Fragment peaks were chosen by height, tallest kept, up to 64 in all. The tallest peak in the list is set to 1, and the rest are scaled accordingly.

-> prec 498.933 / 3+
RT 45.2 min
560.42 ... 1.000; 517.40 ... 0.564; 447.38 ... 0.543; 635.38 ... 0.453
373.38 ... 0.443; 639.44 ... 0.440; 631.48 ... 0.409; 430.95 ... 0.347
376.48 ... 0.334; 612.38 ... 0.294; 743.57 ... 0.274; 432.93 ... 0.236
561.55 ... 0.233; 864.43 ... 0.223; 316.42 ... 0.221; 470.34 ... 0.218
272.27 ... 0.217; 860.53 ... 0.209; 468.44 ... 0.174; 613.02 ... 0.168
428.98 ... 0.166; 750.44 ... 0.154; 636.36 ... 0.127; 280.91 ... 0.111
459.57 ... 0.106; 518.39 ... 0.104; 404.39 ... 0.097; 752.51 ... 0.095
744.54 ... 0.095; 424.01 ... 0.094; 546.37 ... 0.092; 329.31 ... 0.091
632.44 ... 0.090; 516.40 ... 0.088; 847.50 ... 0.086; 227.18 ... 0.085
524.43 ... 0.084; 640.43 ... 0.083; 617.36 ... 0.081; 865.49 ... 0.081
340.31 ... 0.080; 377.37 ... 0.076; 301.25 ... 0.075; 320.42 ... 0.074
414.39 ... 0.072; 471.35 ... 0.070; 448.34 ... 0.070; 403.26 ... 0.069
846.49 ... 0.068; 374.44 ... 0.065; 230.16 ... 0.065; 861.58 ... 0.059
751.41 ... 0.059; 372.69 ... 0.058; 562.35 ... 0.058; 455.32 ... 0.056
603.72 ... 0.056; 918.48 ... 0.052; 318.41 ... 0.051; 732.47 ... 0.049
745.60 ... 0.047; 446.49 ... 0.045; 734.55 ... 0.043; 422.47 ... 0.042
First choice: (itraq8)-AALANDFDTPR - 99%
Modified residues: an iTRAQ 8-plex tag on the N-terminus | Elemental formula: C58[13C]7H103N18[15N]O21 | Calculated monoisotopic mass: 1493.7781 Da | Bond coverage: 6 of 10 | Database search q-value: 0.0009 | Neutral mass: 1493.777 Da
Ions assigned: b3 or y10²⁺ at 560.42; b2 at 447.38; y5 at 635.38; y3 or b5²⁺ at 373.38; b4 at 631.48; b6²⁺ at 430.95; b9²⁺ at 612.38; y7²⁺ at 432.93; y7 at 864.43; y4-H2O at 470.34; y2 at 272.27; b6 at 860.53; y8²⁺ at 468.44; y6 at 750.44; y5 iso1 at 636.36; b4 iso1 at 632.44; y5-H2O at 617.36; y7 iso1 at 865.49; b2 iso1 at 448.34; y7-H2O at 846.49; b6 iso1 at 861.58; y6 iso1 at 751.41; y8-NH3 at 918.48; y5²⁺ at 318.41

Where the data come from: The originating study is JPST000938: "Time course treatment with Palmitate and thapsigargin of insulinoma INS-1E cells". The material is from Rattus rattus. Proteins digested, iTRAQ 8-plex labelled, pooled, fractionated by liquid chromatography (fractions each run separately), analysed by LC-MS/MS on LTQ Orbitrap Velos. Recorded for this sample: material: INS-1E insulinoma cells; strain: INS-1E. Protease: trypsin. Instrument: LTQ Orbitrap Velos, CID. Expect fragment mass errors of up to 0.5 m/z.